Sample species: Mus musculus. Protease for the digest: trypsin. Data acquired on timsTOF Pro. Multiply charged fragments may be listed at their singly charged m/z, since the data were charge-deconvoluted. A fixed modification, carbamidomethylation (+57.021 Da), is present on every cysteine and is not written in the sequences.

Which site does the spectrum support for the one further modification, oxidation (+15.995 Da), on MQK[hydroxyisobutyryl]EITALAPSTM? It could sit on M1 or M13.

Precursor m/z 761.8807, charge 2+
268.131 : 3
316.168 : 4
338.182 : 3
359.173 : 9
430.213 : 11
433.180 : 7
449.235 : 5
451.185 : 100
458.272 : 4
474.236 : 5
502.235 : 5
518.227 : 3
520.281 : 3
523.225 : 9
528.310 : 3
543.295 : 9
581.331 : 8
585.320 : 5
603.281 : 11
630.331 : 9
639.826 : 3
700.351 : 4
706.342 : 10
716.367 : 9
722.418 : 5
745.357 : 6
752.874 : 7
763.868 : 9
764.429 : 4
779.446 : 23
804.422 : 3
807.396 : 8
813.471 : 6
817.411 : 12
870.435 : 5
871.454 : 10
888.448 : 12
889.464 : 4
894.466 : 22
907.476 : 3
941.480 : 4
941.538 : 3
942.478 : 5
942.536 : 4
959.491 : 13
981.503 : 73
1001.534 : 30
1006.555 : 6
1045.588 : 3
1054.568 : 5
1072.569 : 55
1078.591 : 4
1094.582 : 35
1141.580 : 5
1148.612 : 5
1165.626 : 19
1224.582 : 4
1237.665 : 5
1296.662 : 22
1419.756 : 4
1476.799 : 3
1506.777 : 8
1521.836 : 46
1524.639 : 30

Site assignment: M13 (MQK[hydroxyisobutyryl]EITALAPSTM[Oxidation]). Compatible with y4 at 451.185, b8 at 1001.534 and b9 at 1072.569: M13. Not compatible: M1.

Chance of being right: 0.85
Labelled peaks: y4 = 451.185 | y7 = 706.342 | y8 = 807.396 | b3 = 474.236 | b4 = 603.281 | b5 = 716.367 | b6 = 817.411 | b7 = 888.448 | b8 = 1001.534 | b9 = 1072.569 | b10 2+ = 585.320 | b7-H2O = 870.435 | b9-H2O = 1054.568 | p-H2O 2+ = 752.874